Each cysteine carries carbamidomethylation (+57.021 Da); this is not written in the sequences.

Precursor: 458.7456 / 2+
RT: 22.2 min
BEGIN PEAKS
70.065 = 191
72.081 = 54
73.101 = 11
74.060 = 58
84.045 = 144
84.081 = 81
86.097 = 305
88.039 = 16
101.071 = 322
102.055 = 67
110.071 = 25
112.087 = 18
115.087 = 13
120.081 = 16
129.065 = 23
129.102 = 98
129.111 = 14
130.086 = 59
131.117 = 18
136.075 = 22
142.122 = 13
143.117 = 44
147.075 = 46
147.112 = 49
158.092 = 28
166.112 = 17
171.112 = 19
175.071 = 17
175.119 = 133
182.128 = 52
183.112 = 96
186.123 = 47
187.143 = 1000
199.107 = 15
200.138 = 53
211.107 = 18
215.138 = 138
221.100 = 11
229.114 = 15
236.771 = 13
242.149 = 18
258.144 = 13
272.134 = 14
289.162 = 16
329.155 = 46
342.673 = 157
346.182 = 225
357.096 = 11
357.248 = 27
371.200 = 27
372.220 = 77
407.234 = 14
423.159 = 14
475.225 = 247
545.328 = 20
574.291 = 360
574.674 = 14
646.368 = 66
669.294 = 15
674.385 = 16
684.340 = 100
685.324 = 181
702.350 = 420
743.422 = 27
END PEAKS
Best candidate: TLQVEGNR
Certainty: 0.99
Modifications: none | Cleavages seen: 6 of 7 | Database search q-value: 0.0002 | Residues the ladder does not order: T1-L2
Fragment matches:
y1 175.119
y2 289.162
y3 346.182
y4 475.225
y5 574.291
y6 702.350
b2 215.138
y1-17 158.092
y2-17 272.134
y3-17 329.155
y6-18 684.340
y6-17 685.324
y6-18^2 342.673
a1 74.060
a2 187.143
int LQ 242.149
immonium V 72.081
immonium E-18 84.045
immonium L/I 86.097
immonium Q 101.071
immonium E 102.055
immonium R-17 112.087

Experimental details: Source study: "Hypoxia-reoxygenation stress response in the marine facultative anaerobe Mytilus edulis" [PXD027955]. The sample originates from Mytilus edulis. Sample details: material: digestive gland mitochondria; extract: phosphoprotein enrichment; treatment: normoxic control. For digestion, trypsin was used. Spectra were acquired on Q Exactive.